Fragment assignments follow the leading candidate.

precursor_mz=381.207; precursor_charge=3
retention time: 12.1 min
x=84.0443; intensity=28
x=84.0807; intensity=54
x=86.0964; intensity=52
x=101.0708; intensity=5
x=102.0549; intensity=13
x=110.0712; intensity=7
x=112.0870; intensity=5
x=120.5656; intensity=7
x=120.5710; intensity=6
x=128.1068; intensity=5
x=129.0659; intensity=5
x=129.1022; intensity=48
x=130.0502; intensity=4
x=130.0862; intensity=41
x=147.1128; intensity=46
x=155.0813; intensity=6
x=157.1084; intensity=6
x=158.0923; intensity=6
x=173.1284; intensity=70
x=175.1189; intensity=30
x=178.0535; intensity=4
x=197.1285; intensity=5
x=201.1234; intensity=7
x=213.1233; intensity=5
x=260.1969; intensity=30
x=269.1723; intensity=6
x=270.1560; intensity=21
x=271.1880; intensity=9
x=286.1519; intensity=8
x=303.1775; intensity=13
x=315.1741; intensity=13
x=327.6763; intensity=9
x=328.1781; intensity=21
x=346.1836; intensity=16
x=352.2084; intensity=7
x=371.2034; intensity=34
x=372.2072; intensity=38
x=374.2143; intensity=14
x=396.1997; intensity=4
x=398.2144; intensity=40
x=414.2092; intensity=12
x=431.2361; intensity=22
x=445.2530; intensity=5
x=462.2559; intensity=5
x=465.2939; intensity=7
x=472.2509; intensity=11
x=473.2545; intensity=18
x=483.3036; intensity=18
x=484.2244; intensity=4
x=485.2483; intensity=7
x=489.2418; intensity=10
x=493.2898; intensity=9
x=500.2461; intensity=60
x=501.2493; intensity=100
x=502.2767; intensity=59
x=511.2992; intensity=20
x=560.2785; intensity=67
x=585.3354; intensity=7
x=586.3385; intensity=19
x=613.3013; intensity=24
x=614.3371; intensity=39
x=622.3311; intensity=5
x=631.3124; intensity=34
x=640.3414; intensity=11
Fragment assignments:
y1 175.1189
y2 303.1775
y3 431.2361
y4 502.2767
y5 631.3124
b2 270.1560
b3 398.2144
b4 511.2992
b5 640.3414
y1-H2O 157.1084
y1-NH3 158.0923
y2-NH3 286.1519
y3-NH3 414.2092
y4-NH3 485.2483
y5-H2O 613.3013
b4-H2O 493.2898
b5-H2O 622.3311
a4 483.3036
E-H2O immonium 84.0443
L/I immonium 86.0964
Q immonium 101.0708
E immonium 102.0549
R-NH3 immonium 112.0870
Leading candidate: RP[Oxidation]QIEAQQR
ID confidence: fair, 75%
Measured neutral mass: 1140.599 Da

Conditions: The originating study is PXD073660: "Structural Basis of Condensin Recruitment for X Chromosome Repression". Derived from Caenorhabditis elegans. The sample: treatment: BS3 cross-linking; dose: 0.5 mM BS3; extract: in-gel trypsin digest of cross-linked bands. Proteins were cut into peptides with trypsin. The peptides were measured on Orbitrap Ascend.